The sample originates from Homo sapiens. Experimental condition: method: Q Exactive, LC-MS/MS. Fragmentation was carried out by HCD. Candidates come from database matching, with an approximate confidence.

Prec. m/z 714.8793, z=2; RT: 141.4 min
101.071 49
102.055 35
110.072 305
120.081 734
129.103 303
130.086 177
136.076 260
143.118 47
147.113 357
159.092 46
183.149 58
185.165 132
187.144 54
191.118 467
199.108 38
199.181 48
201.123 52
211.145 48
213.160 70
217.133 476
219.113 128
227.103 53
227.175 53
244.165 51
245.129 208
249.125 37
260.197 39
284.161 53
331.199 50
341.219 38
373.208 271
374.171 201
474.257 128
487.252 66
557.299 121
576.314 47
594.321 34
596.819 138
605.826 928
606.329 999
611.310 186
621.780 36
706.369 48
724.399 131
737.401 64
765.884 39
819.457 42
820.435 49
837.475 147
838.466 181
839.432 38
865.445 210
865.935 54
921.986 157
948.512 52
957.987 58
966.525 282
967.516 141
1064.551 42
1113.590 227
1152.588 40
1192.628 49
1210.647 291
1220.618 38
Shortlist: {"AFPFELLHTPEK": "99%"}
Elemental formula: C69H101N15O18
Intensity explained: 77%
Protein: Epoxide hydrolase 1 (EPHX1, P07099)
Species: Homo sapiens
Measured neutral mass: 1427.744 Da
Order not shown by the fragments: A1-F2, P10-E11
What each peak is: y1 = 147.113, y3 = 373.208, y4 = 474.257, y5 = 611.310, y6 = 724.399, y7 = 837.475, y8 = 966.525, y9 = 1113.590, y9(2+) = 557.299, y10 = 1210.647, y10(2+) = 605.826, b2 = 219.113, y1-18 = 129.103, y1-17 = 130.086, y8-18 = 948.512, y10-18 = 1192.628, y10-18(2+) = 596.819, a2 = 191.118, prec-17(2+) = 706.369, TP internal = 199.108, LL-28 internal = 199.181, FP-28 internal = 217.133, PE internal = 227.103, LL internal = 227.175, FP internal = 245.129, PFE internal = 374.171, PFEL internal = 487.252, PFELLH internal = 737.401, imm. E = 102.055, imm. H = 110.072, imm. F = 120.081, y10(2+) isotope = 606.329